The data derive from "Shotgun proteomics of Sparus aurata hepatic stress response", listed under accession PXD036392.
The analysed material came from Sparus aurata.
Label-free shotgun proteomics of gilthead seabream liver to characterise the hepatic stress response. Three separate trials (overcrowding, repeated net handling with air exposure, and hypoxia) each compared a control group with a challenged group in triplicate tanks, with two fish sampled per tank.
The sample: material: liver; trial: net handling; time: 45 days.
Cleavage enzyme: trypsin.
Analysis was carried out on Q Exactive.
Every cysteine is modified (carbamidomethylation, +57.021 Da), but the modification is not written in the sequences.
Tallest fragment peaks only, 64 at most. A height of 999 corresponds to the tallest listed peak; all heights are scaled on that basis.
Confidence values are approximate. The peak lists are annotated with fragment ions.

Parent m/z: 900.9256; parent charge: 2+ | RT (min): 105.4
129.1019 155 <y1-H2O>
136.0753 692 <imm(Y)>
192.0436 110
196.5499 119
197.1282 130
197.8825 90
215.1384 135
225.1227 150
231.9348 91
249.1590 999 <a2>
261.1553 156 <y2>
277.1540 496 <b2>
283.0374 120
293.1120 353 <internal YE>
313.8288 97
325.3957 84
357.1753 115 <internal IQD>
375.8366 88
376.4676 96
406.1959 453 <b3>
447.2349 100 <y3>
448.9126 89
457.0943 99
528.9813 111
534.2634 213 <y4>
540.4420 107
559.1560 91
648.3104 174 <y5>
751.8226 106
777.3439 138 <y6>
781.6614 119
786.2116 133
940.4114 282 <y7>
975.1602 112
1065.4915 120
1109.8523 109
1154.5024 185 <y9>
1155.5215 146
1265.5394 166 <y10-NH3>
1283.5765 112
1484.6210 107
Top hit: IYEIQDVYENSWNK (99%)
Mods: none
Chemical formula: C82H117N19O27
Theoretical neutral mass: 1799.8366 Da
Mass error: +0.0 ppm
Bond coverage: 9 of 13
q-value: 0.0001
Observed mass: 1799.837 Da
Residues whose order the peaks leave open: I1-Y2, I4-Q5, D6-V7, N13-K14